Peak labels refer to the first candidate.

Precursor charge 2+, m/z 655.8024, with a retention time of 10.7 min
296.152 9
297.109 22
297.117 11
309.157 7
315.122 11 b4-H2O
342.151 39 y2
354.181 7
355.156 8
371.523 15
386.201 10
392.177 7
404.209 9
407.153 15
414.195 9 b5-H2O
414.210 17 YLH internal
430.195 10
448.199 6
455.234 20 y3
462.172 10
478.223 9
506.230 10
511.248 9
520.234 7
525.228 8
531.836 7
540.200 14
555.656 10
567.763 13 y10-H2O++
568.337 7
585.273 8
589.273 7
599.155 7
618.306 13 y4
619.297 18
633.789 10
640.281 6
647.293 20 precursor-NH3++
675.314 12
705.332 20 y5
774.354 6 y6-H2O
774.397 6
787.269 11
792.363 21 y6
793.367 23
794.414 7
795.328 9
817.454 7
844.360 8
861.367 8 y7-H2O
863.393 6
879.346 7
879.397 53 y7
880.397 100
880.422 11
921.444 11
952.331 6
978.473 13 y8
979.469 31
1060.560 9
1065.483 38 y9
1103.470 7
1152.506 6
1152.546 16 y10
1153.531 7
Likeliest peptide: ASSSVSSSYLHW
Match confidence: 99%
Lower-ranked matches: none found
PTMs: none; Chemical formula: C58H83N15O20; Calculated mass: 1309.5939 Da; Precursor error: -2.8 ppm; Intensity explained: 36%; Backbone bonds with an ion: 9 of 11; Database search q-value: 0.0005; Order taken from the database: A1-S2, H11-W12

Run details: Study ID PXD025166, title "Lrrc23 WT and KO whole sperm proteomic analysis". The specimen is from Mus musculus. Recorded for this sample: material: sperm; genotype: Lrrc23 knockout; extract: urea lysate, trypsin digest. The peptides result from digestion with trypsin. Analysis was carried out on timsTOF Pro.